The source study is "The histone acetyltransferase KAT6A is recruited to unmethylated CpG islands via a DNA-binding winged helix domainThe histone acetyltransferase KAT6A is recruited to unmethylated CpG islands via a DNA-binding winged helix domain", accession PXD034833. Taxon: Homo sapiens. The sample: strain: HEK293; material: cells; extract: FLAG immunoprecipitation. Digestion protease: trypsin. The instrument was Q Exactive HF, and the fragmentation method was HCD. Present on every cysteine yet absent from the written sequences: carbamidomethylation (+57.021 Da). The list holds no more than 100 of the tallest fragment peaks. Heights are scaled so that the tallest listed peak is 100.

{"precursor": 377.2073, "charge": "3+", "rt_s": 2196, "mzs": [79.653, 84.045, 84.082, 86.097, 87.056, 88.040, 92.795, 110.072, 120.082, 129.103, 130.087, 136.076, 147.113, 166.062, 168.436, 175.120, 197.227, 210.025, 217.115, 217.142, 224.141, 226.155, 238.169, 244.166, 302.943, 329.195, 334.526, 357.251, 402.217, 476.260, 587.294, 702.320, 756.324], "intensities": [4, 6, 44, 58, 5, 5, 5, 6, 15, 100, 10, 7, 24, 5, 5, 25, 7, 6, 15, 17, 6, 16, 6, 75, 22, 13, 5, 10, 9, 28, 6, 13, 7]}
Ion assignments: [(84.082, "imm K-NH3"), (86.097, "imm L/I"), (87.056, "imm N"), (88.040, "imm D"), (129.103, "y1-H2O"), (130.087, "y1-NH3"), (147.113, "y1"), (226.155, "y2-H2O"), (244.166, "y2"), (357.251, "y3"), (402.217, "b3"), (587.294, "b5"), (702.320, "b6")]
Top candidate: KICANDAIPK
Chance of being right: 0.99
Other possibilities: nothing close
PTMs: only the fixed ones; Molecular formula: C48H84N14O15S; Error: +3.5 ppm; Explained intensity: 64%; Organism: Homo sapiens; Neutral mass: 1128.600 Da; Order taken from the database: K1-C3, A4-N5